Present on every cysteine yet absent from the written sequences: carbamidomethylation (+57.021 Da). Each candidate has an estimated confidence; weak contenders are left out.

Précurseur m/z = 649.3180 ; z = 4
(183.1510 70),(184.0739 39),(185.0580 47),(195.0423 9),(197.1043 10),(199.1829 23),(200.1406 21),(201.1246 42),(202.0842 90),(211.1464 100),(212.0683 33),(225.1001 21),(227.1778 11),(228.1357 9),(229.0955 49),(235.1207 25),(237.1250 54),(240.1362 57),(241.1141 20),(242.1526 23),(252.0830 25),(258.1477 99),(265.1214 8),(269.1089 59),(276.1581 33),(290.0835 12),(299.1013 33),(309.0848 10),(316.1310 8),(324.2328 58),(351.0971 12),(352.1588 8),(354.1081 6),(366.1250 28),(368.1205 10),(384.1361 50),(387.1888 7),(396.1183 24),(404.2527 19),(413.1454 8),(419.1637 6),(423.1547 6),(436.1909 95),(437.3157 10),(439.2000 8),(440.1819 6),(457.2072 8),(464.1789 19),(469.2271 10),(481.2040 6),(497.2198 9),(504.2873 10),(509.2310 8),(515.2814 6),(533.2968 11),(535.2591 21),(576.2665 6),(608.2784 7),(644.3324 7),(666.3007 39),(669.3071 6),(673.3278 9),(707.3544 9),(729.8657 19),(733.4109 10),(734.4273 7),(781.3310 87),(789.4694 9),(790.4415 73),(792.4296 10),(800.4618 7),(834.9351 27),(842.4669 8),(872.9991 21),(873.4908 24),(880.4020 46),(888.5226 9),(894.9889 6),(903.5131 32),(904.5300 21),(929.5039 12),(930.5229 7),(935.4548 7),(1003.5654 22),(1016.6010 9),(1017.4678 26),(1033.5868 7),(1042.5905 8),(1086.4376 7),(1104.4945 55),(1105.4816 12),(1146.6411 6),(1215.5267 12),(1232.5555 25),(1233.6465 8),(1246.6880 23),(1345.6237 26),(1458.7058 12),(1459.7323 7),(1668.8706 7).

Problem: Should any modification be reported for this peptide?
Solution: No, none to report.

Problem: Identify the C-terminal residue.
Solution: Residue: lysine (K).

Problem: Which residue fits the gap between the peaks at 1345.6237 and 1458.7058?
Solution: Gap of 113.0821 observed, consistent with residue mass 113.0841 for leucine or isoleucine (L/I).

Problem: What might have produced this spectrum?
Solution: SNNNIDMHPIILQSHVDMVCEK
Certainty: very strong, 99%

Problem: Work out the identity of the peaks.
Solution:
m/z 276.1581: y2
m/z 436.1909: y3
m/z 535.2591: y4
m/z 666.3007: y5
m/z 781.3310: y6
m/z 880.4020: y7
m/z 1017.4678: y8
m/z 509.2310: y8²⁺
m/z 1104.4945: y9
m/z 1232.5555: y10
m/z 1345.6237: y11
m/z 673.3278: y11²⁺
m/z 1458.7058: y12
m/z 729.8657: y12²⁺
m/z 1668.8706: y14
m/z 834.9351: y14²⁺
m/z 202.0842: b2
m/z 316.1310: b3
m/z 258.1477: y2-H2O
m/z 419.1637: y3-NH3
m/z 1215.5267: y10-NH3
m/z 184.0739: b2-H2O
m/z 185.0580: b2-NH3
m/z 299.1013: b3-NH3
m/z 413.1454: b4-NH3
m/z 324.2328: int(PII)
m/z 384.1361: int(DMH)
m/z 437.3157: int(PIIL)
m/z 439.2000: int(SHVD)
m/z 457.2072: int(NNID)
m/z 497.2198: int(IDMH)
m/z 1105.4816: y9 isotope
m/z 1459.7323: y12 isotope

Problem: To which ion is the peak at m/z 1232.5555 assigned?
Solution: The peak at m/z 1232.5555 belongs to y10, i.e. the last 10 residues (QSHVDMVCEK), charge 1+.

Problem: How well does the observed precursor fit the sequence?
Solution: From the calculated m/z, 649.3095, an error of +13.2 ppm follows.

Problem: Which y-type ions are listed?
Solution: y2, y3, y4, y5, y6, y7, y8, y9, y10, y11, y12 and y14.